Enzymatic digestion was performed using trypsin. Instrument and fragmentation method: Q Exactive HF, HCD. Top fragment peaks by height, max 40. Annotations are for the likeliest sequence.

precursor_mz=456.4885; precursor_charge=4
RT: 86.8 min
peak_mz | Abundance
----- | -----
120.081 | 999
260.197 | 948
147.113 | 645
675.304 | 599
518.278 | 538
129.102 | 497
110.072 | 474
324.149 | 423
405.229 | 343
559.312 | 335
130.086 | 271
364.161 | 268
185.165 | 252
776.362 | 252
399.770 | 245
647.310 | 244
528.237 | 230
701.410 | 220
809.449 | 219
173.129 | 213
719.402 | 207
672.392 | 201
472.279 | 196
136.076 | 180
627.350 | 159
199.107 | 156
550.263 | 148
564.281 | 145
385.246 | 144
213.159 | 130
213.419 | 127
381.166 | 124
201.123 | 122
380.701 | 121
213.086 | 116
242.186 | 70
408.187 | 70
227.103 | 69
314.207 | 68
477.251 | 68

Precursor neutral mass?
1821.925 Da, the result of (m/z minus 1.00728) times 4.

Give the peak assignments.
147.113 [y1]; 260.197 [y2]; 472.279 [y4]; 559.312 [y5]; 672.392 [y6]; 809.449 [y7]; 405.229 [y7++]; 518.278 [y9++]; 324.149 [b2]; 381.166 [b3]; 528.237 [b4]; 675.304 [b5]; 129.102 [y1-H2O]; 130.086 [y1-NH3]; 242.186 [y2-H2O]; 647.310 [a5]; 173.129 [internal-IS-CO]; 199.107 [internal-PE-CO]; 201.123 [internal-IS]; 213.086 [internal-PD]; 227.103 [internal-PE]; 364.161 [internal-PEH]; 564.281 [internal-PEHIS]; 110.072 [imm. H]; 120.081 [imm. F]

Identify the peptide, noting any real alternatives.
  WHGFFLPEHISPDLK (firm, 99%)

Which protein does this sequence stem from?
Elongator complex protein 4 (Elp4, Q9ER73), residues 198 to 212.

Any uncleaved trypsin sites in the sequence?
None present.

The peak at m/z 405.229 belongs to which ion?
The ion observed at m/z 405.229 is y7++. It represents the last 7 residues (HISPDLK), charge 2+.